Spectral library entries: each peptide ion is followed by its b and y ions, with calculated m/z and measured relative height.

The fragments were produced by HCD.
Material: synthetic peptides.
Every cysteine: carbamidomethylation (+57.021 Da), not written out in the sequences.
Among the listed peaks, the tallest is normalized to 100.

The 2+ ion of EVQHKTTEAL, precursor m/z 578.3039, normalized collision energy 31
132.1019 94 y1+
203.1390 84 y2+
229.1183 28 b2+
412.7167 23 b7++
477.2380 29 b8++
512.7565 48 b9++
662.3719 45 y6+
723.3784 38 b6+
799.4308 100 y7+
927.4894 35 y8+

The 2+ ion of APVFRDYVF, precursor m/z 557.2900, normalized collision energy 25
166.0863 86 y1+
169.0972 25 b2+
265.1547 17 y2+
268.1656 11 b3+
343.6847 2 b6++
415.2340 2 b4+
425.2163 41 b7++
473.2451 2 y7++
474.7505 55 b8++
521.7715 88 y8++
571.3351 5 b5+
686.3621 5 b6+
699.3461 9 y5+
846.4145 49 y6+
849.4254 65 b7+
945.4828 55 y7+
948.4938 100 b8+
1042.5356 11 y8+

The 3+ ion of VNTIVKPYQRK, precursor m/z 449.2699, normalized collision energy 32
147.1128 4 y1+
214.1186 16 b2+
216.1399 2 y3++
315.1663 4 b3+
346.1979 15 y5++
410.2454 23 y6++
428.2504 3 b4+
431.2725 3 y3+
459.7796 14 y7++
516.3217 11 y8++
566.8455 31 y9++
594.3358 6 y4+
623.8669 27 y10++
691.3886 100 y5+
819.4835 24 y6+
918.5519 23 y7+
1031.6360 3 y8+

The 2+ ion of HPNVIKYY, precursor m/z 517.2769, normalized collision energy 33
182.0812 57 y1+
235.1190 100 b2+
345.1445 99 y2+
349.1619 8 b3+
426.7400 60 b7++
448.2303 41 b4+
448.7475 40 y7++
473.2395 47 y3+
561.3143 88 b5+
586.3235 15 y4+
685.3920 10 y5+
689.4093 35 b6+
799.4349 19 y6+
852.4727 11 b7+
896.4876 33 y7+